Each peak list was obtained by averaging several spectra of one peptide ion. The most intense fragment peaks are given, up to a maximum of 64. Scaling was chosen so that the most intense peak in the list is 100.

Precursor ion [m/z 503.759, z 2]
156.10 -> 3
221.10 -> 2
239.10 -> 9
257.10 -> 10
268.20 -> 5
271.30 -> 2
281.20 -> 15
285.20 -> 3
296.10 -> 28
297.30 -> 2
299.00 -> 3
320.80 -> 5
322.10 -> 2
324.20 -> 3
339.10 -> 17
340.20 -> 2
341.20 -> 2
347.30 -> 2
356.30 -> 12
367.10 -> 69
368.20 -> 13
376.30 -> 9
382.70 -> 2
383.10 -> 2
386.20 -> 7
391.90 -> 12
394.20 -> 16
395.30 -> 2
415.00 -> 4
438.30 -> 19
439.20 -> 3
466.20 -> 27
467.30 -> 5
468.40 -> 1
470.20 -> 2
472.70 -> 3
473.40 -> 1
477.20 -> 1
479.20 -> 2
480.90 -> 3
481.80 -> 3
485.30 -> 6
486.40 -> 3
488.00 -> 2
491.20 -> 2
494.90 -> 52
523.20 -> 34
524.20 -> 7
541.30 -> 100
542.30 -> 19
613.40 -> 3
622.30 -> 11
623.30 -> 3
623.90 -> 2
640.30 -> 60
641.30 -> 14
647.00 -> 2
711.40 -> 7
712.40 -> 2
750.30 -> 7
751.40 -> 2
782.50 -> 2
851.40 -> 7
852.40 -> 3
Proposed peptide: Q[-17.0265]LAAVFHTH
Probability: 99%
Modified residues: cyclisation to pyroglutamate on Q1
Formula: C47H67N13O12
Intensity explained: 75%
Peak labels:
156.10 -> 3 = y1
221.10 -> 2 = ?
239.10 -> 9 = y2-H2O
257.10 -> 10 = y2
268.20 -> 5 = a3
271.30 -> 2 = ?
281.20 -> 15 = ?
285.20 -> 3 = ?
296.10 -> 28 = b3
297.30 -> 2 = ?
299.00 -> 3 = ?
320.80 -> 5 = y5^2+
322.10 -> 2 = ?
324.20 -> 3 = ?
339.10 -> 17 = ?
340.20 -> 2 = ?
341.20 -> 2 = ?
347.30 -> 2 = ?
356.30 -> 12 = y6^2+
367.10 -> 69 = b4
368.20 -> 13 = b4 isotope
376.30 -> 9 = ?
382.70 -> 2 = ?
383.10 -> 2 = ?
386.20 -> 7 = ?
391.90 -> 12 = y7^2+
394.20 -> 16 = y3
395.30 -> 2 = y3 isotope
415.00 -> 4 = ?
438.30 -> 19 = ?
439.20 -> 3 = ?
466.20 -> 27 = b5
467.30 -> 5 = b5 isotope
468.40 -> 1 = ?
470.20 -> 2 = ?
472.70 -> 3 = ?
473.40 -> 1 = ?
477.20 -> 1 = ?
479.20 -> 2 = ?
480.90 -> 3 = ?
481.80 -> 3 = ?
485.30 -> 6 = ?
486.40 -> 3 = ?
488.00 -> 2 = ?
491.20 -> 2 = ?
494.90 -> 52 = p-H2O^2+
523.20 -> 34 = ?
524.20 -> 7 = ?
541.30 -> 100 = y4
542.30 -> 19 = y4 isotope
613.40 -> 3 = b6
622.30 -> 11 = y5-H2O
623.30 -> 3 = y5-H2O isotope
623.90 -> 2 = ?
640.30 -> 60 = y5
641.30 -> 14 = y5 isotope
647.00 -> 2 = ?
711.40 -> 7 = y6
712.40 -> 2 = y6 isotope
750.30 -> 7 = b7
751.40 -> 2 = b7 isotope
782.50 -> 2 = ?
851.40 -> 7 = b8
852.40 -> 3 = b8 isotope

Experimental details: The specimen is from Schizosaccharomyces pombe. The experiment used CID for fragmentation. Fragments were measured at unit resolution, so match them within 0.5 m/z.